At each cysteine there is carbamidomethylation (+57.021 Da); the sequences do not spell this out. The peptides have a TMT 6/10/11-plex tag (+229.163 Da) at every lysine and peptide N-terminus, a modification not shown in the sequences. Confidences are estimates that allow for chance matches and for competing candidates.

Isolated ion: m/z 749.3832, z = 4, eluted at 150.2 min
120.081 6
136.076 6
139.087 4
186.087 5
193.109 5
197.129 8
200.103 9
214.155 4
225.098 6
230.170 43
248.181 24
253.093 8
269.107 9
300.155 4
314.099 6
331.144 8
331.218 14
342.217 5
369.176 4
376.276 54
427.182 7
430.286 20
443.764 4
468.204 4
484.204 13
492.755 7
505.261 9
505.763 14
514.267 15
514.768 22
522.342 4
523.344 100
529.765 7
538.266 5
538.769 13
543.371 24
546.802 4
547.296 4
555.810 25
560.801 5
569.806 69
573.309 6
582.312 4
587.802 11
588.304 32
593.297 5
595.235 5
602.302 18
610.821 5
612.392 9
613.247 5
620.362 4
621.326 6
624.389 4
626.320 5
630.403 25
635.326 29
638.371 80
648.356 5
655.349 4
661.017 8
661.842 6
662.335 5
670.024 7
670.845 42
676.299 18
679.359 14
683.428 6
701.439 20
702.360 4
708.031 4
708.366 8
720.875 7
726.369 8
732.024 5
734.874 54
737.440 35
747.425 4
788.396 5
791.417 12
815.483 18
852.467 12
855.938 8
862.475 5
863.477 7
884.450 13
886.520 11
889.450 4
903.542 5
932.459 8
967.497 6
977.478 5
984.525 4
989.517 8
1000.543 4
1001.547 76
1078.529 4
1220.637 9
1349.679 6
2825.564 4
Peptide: TVLSANADHMAQIEGLM(+15.99)DDVDFK
Est. probability: 90%
Calculated monoisotopic mass: 2993.4880 Da; Explained intensity: 66%; Backbone bonds with an ion: 21 of 22; Protein's organism: Homo sapiens
Marked peaks: 376.28: y1; 523.34: y2; 638.37: y3; 737.44: y4; 852.47: y5; 967.50: y6; 331.22: b1; 430.29: b2; 543.37: b3; 630.40: b4; 701.44: b5; 815.48: b6; 886.52: b7; 1001.55: b8; 569.81: b9(2+); 635.33: b10(2+); 670.85: b11(2+); 734.87: b12(2+); 791.42: b13(2+); 855.94: b14(2+); 884.45: b15(2+); 620.36: y3-H2O; 1220.64: y9-CH4SO; 1349.68: y10-CH4SO; 612.39: b4-H2O; 683.43: b5-H2O; 984.53: b8-NH3; 560.80: b9-H2O(2+); 626.32: b10-H2O(2+); 661.84: b11-H2O(2+); 662.34: b11-NH3(2+); 726.37: b12-NH3(2+); 186.09: AN internal; 200.10: AQ internal; 225.10: DH-CO internal; 253.09: DH internal; 269.11: HM internal; 300.16: IEG internal; 331.14: MAQ internal; 468.20: HMAQ internal; 120.08: imm. F; 230.17: intact tag

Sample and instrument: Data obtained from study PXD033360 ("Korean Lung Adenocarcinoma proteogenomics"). Derived from Homo sapiens. Conditions of this sample: material: lung tissue; clinical group: never-smoker lung adenocarcinoma without EGFR or ALK alteration; extract: tryptic peptides, high-pH reversed-phase fraction, global proteome; fraction: 10. Enzyme: trypsin. Peptides were fragmented with HCD and the spectra were recorded on Q Exactive.